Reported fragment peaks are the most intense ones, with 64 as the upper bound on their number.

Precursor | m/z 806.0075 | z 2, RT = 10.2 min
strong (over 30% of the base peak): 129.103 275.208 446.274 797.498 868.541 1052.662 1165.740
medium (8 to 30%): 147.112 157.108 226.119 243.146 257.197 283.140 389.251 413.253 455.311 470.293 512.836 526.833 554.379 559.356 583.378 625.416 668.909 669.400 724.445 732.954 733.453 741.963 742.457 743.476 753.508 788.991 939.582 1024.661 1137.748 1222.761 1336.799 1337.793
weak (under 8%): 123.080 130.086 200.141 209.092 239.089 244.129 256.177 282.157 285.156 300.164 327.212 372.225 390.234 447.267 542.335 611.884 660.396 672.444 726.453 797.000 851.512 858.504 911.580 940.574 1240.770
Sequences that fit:
1. RVAKVAKDAILGNKK - very high, 99%
Chemical formula: C71H131N23O19 | Precursor mass error: +0.8 ppm | Explained intensity: 81% | Bonds covered: 13 of 14 | Organism: Nitrospira moscoviensis | Order not fixed by the main ion series: R1-V2
Peak annotations: 129.103 y1-H2O, 868.541 b8, 275.208 y2, 797.498 prec-NH3^2, 446.274 y4, 1052.662 b10, 1165.740 b11, 733.453 b14^2 iso1, 732.954 b14^2, 1222.761 b12, 743.476 y7, 1137.748 a11, 559.356 y5, 1024.661 a10, 526.833 b10^2, 753.508 b7, 939.582 b9, 257.197 y2-H2O, 1336.799 b13, 243.146 NK internal, 147.112 y1, 389.251 y3, 470.293 b9^2, 724.445 b14-NH3^2, 554.379 b5, 455.311 b4, 583.378 b11^2, 625.416 b6, 413.253 LGNK internal, 668.909 b13^2, 327.212 b3, 372.225 y3-NH3, 797.000 prec-H2O^2, 542.335 y5-NH3, 726.453 y7-NH3, 858.504 y8, 611.884 b12^2, 851.512 b8-NH3, 130.086 y1-NH3, 244.129 KD internal, 200.141 AK internal, 285.156 LGN internal, 911.580 a9, 256.177 b2, 672.444 y6, 660.396 b13-NH3^2

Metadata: Species of origin: Nitrospira moscoviensis. Protein cleavage by chymotrypsin. Acquired on Q Exactive.